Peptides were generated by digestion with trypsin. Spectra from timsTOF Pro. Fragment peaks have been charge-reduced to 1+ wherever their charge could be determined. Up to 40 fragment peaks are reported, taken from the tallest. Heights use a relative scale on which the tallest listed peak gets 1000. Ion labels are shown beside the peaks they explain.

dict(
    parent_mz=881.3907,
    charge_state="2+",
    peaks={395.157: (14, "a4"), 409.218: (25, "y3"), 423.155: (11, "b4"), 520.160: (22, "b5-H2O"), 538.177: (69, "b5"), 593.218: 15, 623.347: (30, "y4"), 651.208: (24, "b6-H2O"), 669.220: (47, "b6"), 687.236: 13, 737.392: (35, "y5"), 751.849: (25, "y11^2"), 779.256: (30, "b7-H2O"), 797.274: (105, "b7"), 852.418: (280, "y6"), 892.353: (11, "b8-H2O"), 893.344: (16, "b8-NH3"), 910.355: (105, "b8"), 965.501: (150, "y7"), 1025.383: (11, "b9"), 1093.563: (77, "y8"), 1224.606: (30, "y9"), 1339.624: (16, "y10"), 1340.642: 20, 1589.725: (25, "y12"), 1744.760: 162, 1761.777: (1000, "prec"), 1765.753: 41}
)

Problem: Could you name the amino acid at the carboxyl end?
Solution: Arginine, symbol R.

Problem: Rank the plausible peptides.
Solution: DGSYDMQIDNK(+86.04)SFR
Assignment confidence: probable, 90%